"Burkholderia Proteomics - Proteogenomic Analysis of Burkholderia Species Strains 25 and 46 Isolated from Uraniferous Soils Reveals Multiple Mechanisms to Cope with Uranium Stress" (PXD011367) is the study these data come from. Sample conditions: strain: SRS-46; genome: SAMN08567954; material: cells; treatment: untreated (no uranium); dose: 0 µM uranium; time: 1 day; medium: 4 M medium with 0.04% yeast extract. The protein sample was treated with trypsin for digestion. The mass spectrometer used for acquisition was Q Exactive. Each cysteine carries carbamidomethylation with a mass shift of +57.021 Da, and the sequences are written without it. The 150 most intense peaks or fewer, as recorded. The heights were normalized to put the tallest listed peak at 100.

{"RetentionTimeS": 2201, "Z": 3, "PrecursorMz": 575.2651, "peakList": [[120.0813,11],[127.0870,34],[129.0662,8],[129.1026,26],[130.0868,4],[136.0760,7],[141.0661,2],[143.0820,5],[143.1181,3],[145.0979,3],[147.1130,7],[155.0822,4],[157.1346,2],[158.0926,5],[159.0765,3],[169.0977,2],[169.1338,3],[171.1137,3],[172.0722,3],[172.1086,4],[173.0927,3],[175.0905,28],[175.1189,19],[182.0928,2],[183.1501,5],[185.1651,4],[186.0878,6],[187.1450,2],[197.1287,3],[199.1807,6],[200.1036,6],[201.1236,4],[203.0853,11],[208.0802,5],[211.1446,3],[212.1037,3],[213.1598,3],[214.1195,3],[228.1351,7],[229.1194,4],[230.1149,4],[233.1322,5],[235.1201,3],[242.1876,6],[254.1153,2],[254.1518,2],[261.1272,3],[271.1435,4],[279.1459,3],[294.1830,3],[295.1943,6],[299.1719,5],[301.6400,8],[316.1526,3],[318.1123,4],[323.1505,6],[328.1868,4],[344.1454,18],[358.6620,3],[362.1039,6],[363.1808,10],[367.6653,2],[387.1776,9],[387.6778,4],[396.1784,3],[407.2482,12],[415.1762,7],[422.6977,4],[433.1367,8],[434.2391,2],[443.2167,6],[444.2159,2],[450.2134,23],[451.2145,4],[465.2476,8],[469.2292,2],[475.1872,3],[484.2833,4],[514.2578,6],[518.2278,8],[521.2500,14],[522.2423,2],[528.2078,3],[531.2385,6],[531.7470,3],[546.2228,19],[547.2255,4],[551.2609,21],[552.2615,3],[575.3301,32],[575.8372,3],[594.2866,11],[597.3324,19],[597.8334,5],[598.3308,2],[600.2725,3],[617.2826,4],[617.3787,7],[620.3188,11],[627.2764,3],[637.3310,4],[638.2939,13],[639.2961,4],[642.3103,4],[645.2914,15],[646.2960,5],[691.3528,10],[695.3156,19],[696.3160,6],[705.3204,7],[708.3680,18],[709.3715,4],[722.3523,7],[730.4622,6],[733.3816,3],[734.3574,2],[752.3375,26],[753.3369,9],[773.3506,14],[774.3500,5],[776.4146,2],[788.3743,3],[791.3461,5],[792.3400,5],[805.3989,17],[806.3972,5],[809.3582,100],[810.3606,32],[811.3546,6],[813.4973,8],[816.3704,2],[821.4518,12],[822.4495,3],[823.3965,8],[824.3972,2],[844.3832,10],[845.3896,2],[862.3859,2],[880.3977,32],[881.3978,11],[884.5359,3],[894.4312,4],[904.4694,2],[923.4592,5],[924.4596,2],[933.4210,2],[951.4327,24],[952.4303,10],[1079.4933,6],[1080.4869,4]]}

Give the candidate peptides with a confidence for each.
* AMDDLVQAAGGGSTSGMR	99%

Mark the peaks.
129.07 [AG internal] | 143.08 [AA internal] | 158.09 [y1-NH3] | 172.07 [GGG internal] | 172.11 [QA-CO internal] | 175.09 [a2] | 175.12 [y1] | 182.09 [y3 2+] | 185.17 [LV-CO internal] | 186.09 [AGG internal] | 200.10 [QA internal] | 201.12 [DL-CO internal] | 203.09 [b2] | 213.16 [LV internal] | 228.14 [VQ internal] | 229.12 [DL internal] | 299.17 [VQA internal] | 318.11 [b3] | 328.19 [DLV internal] | 344.15 [DDL internal] | 362.10 [MDD internal] | 363.18 [y3] | 367.67 [y8-H2O 2+] | 396.18 [y9-H2O 2+] | 433.14 [b4] | 443.22 [DDLV internal] | 444.22 [DDLV internal iso1] | 450.21 [y4] | 451.21 [y4 iso1] | 475.19 [MDDL internal] | 518.23 [a5] | 528.21 [b5-H2O] | 531.24 [y12-H2O 2+] | 546.22 [b5] | 547.23 [b5 iso1] | 551.26 [y5] | 552.26 [y5 iso1] | 627.28 [b6-H2O] | 638.29 [y6] | 639.30 [y6 iso1] | 645.29 [b6] | 646.30 [b6 iso1] | 695.32 [y7] | 696.32 [y7 iso1] | 752.34 [y8] | 753.34 [y8 iso1] | 773.35 [b7] | 774.35 [b7 iso1] | 791.35 [y9-H2O] | 809.36 [y9] | 810.36 [y9 iso1] | 844.38 [b8] | 845.39 [b8 iso1] | 862.39 [y10-H2O] | 880.40 [y10] | 881.40 [y10 iso1] | 933.42 [y11-H2O] | 951.43 [y11] | 952.43 [y11 iso1] | 1079.49 [y12]
Likely co-fragmented peptide: VVHTEAALVNAVNMTR (3+, m/z 575.64): 521.25 [y4] | 620.32 [y5] | 637.33 [b6] | 691.35 [y6] | 708.37 [b7] | 805.40 [y7] | 821.45 [b8] | 904.47 [y8]